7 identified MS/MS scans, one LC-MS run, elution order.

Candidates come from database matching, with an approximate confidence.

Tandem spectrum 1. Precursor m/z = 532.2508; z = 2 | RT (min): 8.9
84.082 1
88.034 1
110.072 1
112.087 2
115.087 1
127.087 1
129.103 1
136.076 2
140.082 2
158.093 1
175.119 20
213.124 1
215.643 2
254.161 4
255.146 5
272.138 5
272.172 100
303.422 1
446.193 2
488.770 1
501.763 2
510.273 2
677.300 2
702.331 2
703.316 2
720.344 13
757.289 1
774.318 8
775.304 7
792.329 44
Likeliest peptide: QNYDRDPR (prob. 0.85) or anything else (prob. 0.15)
What each peak is: 112.087 -> immonium R-NH3 | 136.076 -> immonium Y | 158.093 -> y1-NH3 | 175.119 -> y1 | 254.161 -> y2-H2O | 255.146 -> y2-NH3 | 272.138 -> internal-DR | 272.172 -> y2 | 677.300 -> b5 | 774.318 -> b6-H2O | 775.304 -> b6-NH3 | 792.329 -> b6

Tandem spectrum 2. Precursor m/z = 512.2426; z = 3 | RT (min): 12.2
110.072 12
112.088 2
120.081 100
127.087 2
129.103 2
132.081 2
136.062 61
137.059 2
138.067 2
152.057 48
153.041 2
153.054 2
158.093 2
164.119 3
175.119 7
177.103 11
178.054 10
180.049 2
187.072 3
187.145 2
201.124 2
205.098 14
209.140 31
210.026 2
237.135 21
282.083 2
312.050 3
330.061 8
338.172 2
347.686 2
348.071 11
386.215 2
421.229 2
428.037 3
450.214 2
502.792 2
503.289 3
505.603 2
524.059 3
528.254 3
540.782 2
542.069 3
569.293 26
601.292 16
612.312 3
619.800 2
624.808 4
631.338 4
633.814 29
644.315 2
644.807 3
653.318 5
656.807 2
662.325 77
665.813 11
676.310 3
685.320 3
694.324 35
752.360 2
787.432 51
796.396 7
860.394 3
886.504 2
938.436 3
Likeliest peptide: FGEGQRPSPEQM[Oxidation]R (prob. 0.99)
What each peak is: 112.088 -> immonium R-NH3 | 120.081 -> immonium F | 158.093 -> y1-NH3 | 175.119 -> y1 | 177.103 -> a2 | 205.098 -> b2 | 386.215 -> y3-CH4SO | 450.214 -> y3 | 569.293 -> y10-CH4SO^2 | 601.292 -> y10^2 | 612.312 -> y5-CH4SO | 633.814 -> y11-CH4SO^2 | 656.807 -> y11-H2O^2 | 662.325 -> y12-CH4SO^2 | 665.813 -> y11^2 | 676.310 -> y5 | 685.320 -> y12-H2O^2 | 694.324 -> y12^2 | 796.396 -> y7-CH4SO | 860.394 -> y7

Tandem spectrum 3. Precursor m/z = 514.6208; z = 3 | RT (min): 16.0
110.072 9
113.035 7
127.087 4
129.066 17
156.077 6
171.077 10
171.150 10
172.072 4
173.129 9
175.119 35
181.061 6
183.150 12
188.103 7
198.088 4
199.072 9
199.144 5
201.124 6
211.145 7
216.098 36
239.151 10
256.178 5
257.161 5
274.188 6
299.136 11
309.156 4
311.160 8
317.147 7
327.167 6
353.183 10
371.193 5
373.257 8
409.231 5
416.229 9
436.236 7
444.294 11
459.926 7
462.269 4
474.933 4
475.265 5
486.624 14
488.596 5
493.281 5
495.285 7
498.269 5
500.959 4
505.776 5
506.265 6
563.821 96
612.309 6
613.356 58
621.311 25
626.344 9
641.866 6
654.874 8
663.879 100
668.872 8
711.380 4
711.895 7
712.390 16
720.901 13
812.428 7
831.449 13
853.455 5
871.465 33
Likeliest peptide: TNTVVRPGSDAAVVR (prob. 0.99)
What each peak is: 171.150 -> internal-VV-CO | 173.129 -> internal-TV-CO | 175.119 -> y1 | 188.103 -> a2 | 198.088 -> b2-H2O | 199.072 -> b2-NH3 | 199.144 -> internal-VV | 201.124 -> internal-TV | 216.098 -> b2 | 256.178 -> y2-H2O | 257.161 -> y2-NH3 | 274.188 -> y2 | 299.136 -> b3-H2O | 317.147 -> b3 | 373.257 -> y3 | 436.236 -> y9^2 | 444.294 -> y4 | 505.776 -> y10-NH3^2 | 563.821 -> y11^2 | 613.356 -> y12^2 | 654.874 -> y13-H2O^2 | 663.879 -> y13^2 | 711.895 -> y14-H2O^2 | 712.390 -> y14-NH3^2 | 720.901 -> y14^2 | 853.455 -> y9-H2O | 871.465 -> y9

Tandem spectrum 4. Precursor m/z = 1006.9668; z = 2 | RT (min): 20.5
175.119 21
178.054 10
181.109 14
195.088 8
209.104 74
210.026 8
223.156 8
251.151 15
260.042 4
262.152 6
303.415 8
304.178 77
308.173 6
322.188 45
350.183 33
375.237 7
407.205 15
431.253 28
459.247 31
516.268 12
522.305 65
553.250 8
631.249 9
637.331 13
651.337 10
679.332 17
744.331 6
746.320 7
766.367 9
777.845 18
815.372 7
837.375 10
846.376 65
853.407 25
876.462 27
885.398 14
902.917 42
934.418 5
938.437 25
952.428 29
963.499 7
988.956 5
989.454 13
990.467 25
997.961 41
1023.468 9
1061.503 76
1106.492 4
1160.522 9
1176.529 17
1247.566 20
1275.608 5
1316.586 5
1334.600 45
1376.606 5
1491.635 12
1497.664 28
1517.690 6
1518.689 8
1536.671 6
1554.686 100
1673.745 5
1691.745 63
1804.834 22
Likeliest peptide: HALHGYSADAHSEDFLSR (prob. 0.99)
What each peak is: 175.119 -> y1 | 181.109 -> a2 | 195.088 -> internal-HG | 209.104 -> b2 | 223.156 -> internal-LH-CO | 251.151 -> internal-LH | 262.152 -> y2 | 304.178 -> b3-H2O | 308.173 -> internal-LHG | 322.188 -> b3 | 375.237 -> y3 | 431.253 -> a4 | 459.247 -> b4 | 516.268 -> b5 | 522.305 -> y4 | 637.331 -> y5 | 651.337 -> a6 | 679.332 -> b6 | 746.320 -> b14^2 | 766.367 -> b7 | 777.845 -> y14^2 | 837.375 -> y15-H2O^2 | 846.376 -> y15^2 | 853.407 -> y7 | 902.917 -> y16^2 | 934.418 -> b9-H2O | 938.437 -> y17^2 | 952.428 -> b9 | 990.467 -> y8 | 997.961 -> parent-H2O^2 | 1023.468 -> b10 | 1061.503 -> y9 | 1160.522 -> b11 | 1176.529 -> y10 | 1247.566 -> b12 | 1316.586 -> y12-H2O | 1334.600 -> y12 | 1376.606 -> b13 | 1491.635 -> b14 | 1497.664 -> y13 | 1536.671 -> y14-H2O | 1554.686 -> y14 | 1673.745 -> y15-H2O | 1691.745 -> y15 | 1804.834 -> y16

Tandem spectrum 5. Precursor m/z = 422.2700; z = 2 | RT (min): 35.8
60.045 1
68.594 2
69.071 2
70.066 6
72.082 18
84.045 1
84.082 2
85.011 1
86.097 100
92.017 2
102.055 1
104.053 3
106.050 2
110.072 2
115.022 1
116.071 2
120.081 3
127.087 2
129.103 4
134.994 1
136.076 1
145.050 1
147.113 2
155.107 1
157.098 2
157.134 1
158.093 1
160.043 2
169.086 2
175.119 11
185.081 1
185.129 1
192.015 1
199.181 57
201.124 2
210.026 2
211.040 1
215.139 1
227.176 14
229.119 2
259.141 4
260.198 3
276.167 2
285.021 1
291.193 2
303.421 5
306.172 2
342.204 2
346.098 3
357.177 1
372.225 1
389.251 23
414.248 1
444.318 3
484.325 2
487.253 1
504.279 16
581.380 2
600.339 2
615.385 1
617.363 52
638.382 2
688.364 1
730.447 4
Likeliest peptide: LILDITR (prob. 0.99)
What each peak is: 86.097 -> immonium L/I | 158.093 -> y1-NH3 | 175.119 -> y1 | 199.181 -> a2 | 201.124 -> internal-LD-CO | 215.139 -> internal-IT | 227.176 -> b2 | 229.119 -> internal-LD | 259.141 -> y2-NH3 | 276.167 -> y2 | 342.204 -> internal-ILD | 372.225 -> y3-NH3 | 389.251 -> y3 | 487.253 -> y4-NH3 | 504.279 -> y4 | 600.339 -> y5-NH3 | 617.363 -> y5 | 730.447 -> y6

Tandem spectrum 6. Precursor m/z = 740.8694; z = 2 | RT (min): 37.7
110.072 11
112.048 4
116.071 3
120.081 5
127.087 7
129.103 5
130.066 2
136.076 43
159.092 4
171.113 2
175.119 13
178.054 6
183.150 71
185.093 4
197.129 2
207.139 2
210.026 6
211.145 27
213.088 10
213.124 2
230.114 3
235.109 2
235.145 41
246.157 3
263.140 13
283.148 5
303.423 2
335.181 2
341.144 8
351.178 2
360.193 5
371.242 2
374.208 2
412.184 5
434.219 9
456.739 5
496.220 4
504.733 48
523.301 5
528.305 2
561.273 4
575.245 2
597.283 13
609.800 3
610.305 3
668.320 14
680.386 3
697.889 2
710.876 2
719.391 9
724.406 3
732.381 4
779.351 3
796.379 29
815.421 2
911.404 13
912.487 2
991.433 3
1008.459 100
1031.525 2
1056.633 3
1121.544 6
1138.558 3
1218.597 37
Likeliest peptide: YVPLPDQAYGMAR (prob. 0.99)
What each peak is: 136.076 -> immonium Y | 175.119 -> y1 | 183.150 -> internal-PL-CO | 185.093 -> internal-PD-CO | 197.129 -> internal-VP | 211.145 -> internal-PL | 213.088 -> internal-PD | 235.109 -> internal-AY | 235.145 -> a2 | 246.157 -> y2 | 263.140 -> b2 | 341.144 -> internal-PDQ | 360.193 -> b3 | 412.184 -> internal-PDQA | 434.219 -> y4 | 496.220 -> y9-NH3^2 | 504.733 -> y9^2 | 561.273 -> y10^2 | 575.245 -> internal-PDQAY | 597.283 -> y5 | 609.800 -> y11^2 | 610.305 -> y11^2 M+1 | 668.320 -> y6 | 779.351 -> y7-NH3 | 796.379 -> y7 | 911.404 -> y8 | 991.433 -> y9-NH3 | 1008.459 -> y9 | 1121.544 -> y10 | 1218.597 -> y11

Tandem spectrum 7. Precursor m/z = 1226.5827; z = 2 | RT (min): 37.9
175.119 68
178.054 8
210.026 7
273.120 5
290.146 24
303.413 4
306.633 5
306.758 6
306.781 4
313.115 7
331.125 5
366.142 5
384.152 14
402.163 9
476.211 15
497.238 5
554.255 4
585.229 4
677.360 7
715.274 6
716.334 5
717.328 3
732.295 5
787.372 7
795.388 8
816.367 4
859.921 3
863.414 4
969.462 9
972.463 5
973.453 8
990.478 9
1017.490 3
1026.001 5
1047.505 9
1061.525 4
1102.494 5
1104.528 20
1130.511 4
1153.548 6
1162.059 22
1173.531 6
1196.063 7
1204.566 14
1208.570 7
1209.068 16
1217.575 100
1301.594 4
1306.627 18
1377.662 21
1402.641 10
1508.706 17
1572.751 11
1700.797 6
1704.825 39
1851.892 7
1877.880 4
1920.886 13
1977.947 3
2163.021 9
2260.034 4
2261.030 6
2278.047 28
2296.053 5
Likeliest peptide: ENSAIGYQGLTQAEWATRGEDR (prob. 0.90)
What each peak is: 175.119 -> y1 | 273.120 -> y2-NH3 | 290.146 -> y2 | 313.115 -> b3-H2O | 331.125 -> b3 | 384.152 -> b4-H2O | 402.163 -> b4 | 476.211 -> y4 | 497.238 -> b5-H2O | 554.255 -> b6-H2O | 716.334 -> y6-NH3 | 717.328 -> b7-H2O | 787.372 -> y7-NH3 | 795.388 -> y14^2 | 969.462 -> y17^2 | 972.463 -> y8-H2O | 973.453 -> y8-NH3 | 990.478 -> y8 | 1017.490 -> b19^2 | 1026.001 -> y18^2 | 1061.525 -> y19^2 | 1102.494 -> y9-NH3 | 1130.511 -> b21-H2O^2 | 1153.548 -> y21-NH3^2 | 1162.059 -> y21^2 | 1173.531 -> y10-NH3 | 1217.575 -> parent-H2O^2 | 1301.594 -> y11-NH3 | 1402.641 -> y12-NH3 | 1572.751 -> y14-NH3 | 1700.797 -> y15-NH3 | 1920.886 -> y17-NH3 | 2163.021 -> b20 | 2260.034 -> b21-H2O | 2261.030 -> b21-NH3 | 2278.047 -> b21

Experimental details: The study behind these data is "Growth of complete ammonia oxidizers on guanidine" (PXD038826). The biological material was derived from Candidatus Nitrospira inopinata. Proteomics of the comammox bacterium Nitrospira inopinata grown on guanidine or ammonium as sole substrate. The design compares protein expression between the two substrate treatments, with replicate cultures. Protein cleavage by trypsin. Instrument used: Q Exactive HF. Fragmentation used: HCD.